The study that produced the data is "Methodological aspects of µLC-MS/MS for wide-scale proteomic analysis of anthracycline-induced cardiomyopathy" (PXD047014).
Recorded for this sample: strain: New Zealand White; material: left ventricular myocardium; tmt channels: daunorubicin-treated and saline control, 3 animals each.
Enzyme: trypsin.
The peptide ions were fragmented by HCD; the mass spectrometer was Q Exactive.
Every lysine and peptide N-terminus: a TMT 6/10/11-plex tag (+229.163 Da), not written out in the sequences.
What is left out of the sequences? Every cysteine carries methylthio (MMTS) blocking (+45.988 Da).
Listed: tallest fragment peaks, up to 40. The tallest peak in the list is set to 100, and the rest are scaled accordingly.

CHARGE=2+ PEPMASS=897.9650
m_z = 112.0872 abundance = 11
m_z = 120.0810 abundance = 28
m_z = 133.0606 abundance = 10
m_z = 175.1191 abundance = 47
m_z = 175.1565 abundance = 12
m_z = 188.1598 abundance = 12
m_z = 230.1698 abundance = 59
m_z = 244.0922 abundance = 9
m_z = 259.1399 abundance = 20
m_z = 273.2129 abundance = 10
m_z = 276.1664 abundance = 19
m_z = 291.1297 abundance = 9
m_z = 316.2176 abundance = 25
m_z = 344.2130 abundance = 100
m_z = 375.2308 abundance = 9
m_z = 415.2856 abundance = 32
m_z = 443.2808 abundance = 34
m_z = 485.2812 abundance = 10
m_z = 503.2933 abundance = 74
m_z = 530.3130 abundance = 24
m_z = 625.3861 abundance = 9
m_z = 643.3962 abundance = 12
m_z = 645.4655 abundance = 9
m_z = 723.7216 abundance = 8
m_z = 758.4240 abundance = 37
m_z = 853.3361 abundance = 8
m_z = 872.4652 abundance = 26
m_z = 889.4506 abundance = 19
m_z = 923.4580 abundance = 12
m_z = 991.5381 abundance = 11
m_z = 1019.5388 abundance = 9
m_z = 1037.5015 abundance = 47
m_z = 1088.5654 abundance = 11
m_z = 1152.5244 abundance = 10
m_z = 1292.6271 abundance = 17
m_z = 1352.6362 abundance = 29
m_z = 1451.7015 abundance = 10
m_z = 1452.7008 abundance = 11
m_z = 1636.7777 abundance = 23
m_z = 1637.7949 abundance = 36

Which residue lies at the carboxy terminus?
Arginine, symbol R.

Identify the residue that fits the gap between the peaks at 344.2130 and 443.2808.
Difference 99.0678, in line with valine (V) (residue mass 99.0684).

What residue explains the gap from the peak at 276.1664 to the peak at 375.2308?
A residue mass of 99.0684, that of valine (V), matches the observed gap of 99.0644.

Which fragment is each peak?
b1 344.21, y4 503.29, cleaved tag 230.17, y9 1037.50, y1 175.12, b5 758.42, b2 443.28, a2 415.29, y12 1352.64, immonium F 120.08, b6 872.47, a1 316.22, b3 530.31, y2-NH3 259.14, precursor-NH3^2 889.45, y2 276.17, b10 1292.63, y8 923.46, b4 643.40, immonium R-NH3 112.09, y13 isotope 1452.70, b8-H2O 1088.57, a7 991.54, y4-H2O 485.28, y10 1152.52, y13 1451.70, b7 1019.54, b4-H2O 625.39, y3 375.23, int DQ 244.09

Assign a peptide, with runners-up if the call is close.
NVSLN(deam)NFSADQVTR (99%)

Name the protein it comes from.
NADH dehydrogenase [ubiquinone] 1 alpha subcomplex subunit 2 (NDUFA2, G1SLD1), residues 76 to 89.

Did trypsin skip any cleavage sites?
It has none.

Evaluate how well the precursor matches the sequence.
The computed m/z is 897.9628; the error is therefore +2.4 ppm.